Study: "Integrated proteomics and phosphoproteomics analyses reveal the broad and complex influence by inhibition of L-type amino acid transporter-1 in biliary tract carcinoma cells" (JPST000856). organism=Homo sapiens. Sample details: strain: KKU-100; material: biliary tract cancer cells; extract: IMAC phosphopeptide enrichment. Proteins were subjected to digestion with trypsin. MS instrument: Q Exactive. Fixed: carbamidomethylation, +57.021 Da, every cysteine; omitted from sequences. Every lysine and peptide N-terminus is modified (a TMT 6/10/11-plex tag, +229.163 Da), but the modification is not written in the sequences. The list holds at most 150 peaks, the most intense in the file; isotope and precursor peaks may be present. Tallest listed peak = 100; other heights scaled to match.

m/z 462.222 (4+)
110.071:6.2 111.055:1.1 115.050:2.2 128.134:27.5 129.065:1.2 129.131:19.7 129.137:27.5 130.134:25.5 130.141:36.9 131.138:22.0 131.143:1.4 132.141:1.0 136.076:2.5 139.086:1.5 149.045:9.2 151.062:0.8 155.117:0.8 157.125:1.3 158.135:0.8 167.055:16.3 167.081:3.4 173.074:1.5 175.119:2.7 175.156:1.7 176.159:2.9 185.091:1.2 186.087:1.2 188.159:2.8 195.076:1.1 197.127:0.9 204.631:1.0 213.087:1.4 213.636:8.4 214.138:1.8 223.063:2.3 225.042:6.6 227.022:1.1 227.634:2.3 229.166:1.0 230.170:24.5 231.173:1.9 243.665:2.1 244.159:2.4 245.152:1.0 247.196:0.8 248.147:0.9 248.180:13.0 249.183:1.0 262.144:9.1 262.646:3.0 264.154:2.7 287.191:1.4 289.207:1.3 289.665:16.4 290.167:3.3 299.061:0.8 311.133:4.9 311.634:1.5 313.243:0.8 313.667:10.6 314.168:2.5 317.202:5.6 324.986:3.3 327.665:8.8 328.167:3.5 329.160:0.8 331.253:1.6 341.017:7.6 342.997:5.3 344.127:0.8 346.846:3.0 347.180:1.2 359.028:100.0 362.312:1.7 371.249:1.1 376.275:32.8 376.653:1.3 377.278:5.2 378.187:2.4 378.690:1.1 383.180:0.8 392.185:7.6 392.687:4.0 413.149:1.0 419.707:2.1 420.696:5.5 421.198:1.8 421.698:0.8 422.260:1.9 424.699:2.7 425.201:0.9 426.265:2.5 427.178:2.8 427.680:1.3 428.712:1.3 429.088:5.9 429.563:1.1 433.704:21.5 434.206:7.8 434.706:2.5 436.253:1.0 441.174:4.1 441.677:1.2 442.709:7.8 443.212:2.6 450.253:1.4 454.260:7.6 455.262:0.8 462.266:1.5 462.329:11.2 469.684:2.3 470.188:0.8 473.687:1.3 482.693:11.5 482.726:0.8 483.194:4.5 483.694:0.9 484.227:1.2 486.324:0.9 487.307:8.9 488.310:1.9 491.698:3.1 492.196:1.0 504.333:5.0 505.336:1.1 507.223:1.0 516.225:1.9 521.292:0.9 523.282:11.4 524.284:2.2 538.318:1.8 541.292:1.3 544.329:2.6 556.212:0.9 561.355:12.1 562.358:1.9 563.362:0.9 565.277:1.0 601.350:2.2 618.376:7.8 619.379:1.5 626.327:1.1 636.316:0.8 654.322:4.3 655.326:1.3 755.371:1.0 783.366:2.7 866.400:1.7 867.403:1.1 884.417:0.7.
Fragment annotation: 110.07 [immonium H], 128.13 [reporter ion], 129.13 [reporter ion], 129.14 [reporter ion], 130.13 [reporter ion], 130.14 [reporter ion], 131.14 [reporter ion], 131.14 [reporter ion], 132.14 [reporter ion isotope], 227.63 [b(2)²⁺], 230.17 [cleaved tag], 231.17 [cleaved tag isotope], 244.16 [y(2)-NH3²⁺], 262.14 [b(3)-H3PO4²⁺], 262.65 [b(3)-H3PO4²⁺ isotope], 289.21 [a(1)], 311.13 [b(3)²⁺], 311.63 [b(3)²⁺ isotope], 317.20 [b(1)], 327.67 [b(4)-H3PO4²⁺], 328.17 [b(4)-H3PO4²⁺ isotope], 376.28 [y(1)], 376.65 [b(4)²⁺], 377.28 [y(1) isotope], 392.19 [b(5)-H3PO4²⁺], 392.69 [b(5)-H3PO4²⁺ isotope], 426.27 [a(2)], 436.25 [b(2)-H2O], 441.17 [b(5)²⁺], 441.68 [b(5)²⁺ isotope], 442.71 [b(6)-H3PO4²⁺], 443.21 [b(6)-H3PO4²⁺ isotope], 454.26 [b(2)], 455.26 [b(2) isotope], 482.69 [b(6)-H2O²⁺], 483.19 [b(6)-H2O²⁺ isotope], 483.69 [b(6)-H2O²⁺ 2nd isotope], 486.32 [y(2)-H2O], 487.31 [y(2)-NH3], 488.31 [y(2)-NH3 isotope], 491.70 [b(6)²⁺], 492.20 [b(6)²⁺ isotope], 504.33 [y(2)], 505.34 [y(2) isotope], 516.23 [b(7)-H3PO4²⁺], 523.28 [b(3)-H3PO4], 524.28 [b(3)-H3PO4 isotope], 544.33 [y(3)-NH3], 556.21 [b(7)-H2O²⁺], 561.36 [y(3)], 562.36 [y(3) isotope], 563.36 [y(3) 2nd isotope], 601.35 [y(4)-NH3], 618.38 [y(4)], 619.38 [y(4) isotope], 654.32 [b(4)-H3PO4], 655.33 [b(4)-H3PO4 isotope], 783.37 [b(5)-H3PO4], 884.42 [b(6)-H3PO4]
Call: SHS[+79.9663]METM[+15.9949]VGGQK
Chance of being right: 0.99
Modified residues: phosphorylation on S3 and oxidation on M7
Calculated monoisotopic mass: 1844.8568 Da
Matched intensity: 53%
Bonds covered: 10 of 11
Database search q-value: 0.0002
Protein: Rap1 GTPase-activating protein 2 (RAP1GAP2, Q684P5)
Protein's organism: Homo sapiens